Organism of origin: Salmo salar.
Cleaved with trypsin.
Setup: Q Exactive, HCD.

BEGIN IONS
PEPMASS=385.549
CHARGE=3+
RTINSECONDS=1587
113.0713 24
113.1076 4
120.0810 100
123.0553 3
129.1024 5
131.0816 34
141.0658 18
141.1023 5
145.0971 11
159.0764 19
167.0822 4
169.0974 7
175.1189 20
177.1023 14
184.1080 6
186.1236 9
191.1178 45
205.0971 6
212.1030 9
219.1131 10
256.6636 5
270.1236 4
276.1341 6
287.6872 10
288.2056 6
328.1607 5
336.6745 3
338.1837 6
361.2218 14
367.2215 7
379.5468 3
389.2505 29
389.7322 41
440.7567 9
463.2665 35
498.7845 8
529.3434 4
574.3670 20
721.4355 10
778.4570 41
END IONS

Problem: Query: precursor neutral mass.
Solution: Applying (m/z − 1.00728) × 3 yields 1153.625 Da.

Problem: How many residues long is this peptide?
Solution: A total of 10 residues.

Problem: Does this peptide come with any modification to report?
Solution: Yes. Modification(s): carbamidomethylation on K7.

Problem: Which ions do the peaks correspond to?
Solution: 175.1189 = y(1) +R, 288.2056 = y(2) +L, 389.2505 = y(3) +T, 574.3670 = y(4) +K[Carbamidomethyl], 287.6872 = y(4)^2, 721.4355 = y(5) +F, 361.2218 = y(5)^2, 778.4570 = y(6) +G, 389.7322 = y(6)^2, 463.2665 = y(7)^2 +F, 498.7845 = y(8)^2 +A, 159.0764 = b(2) +GT, 186.1236 = y(3)-18^2, 141.0658 = b(2)-18, 212.1030 = b(3)-18, 131.0816 = a(2), 379.5468 = precursor-18^3, 177.1023 = internal FG-28, 191.1178 = internal AF-28, 205.0971 = internal FG, 219.1131 = internal AF, 276.1341 = internal AFG, 120.0810 = imm. F

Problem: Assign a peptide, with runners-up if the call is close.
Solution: GTAFGFK[Carbamidomethyl]TLR, very likely, 90%

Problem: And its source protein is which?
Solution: Serotransferrin-1 (tf1, P80426), residues 113 to 122; it is shared, with other genes numbering 4.

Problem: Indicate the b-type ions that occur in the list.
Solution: b2.

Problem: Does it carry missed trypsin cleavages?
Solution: No missed cleavages.

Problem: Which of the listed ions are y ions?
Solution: y1, y2, y3, y4, y5, y6, y7 and y8.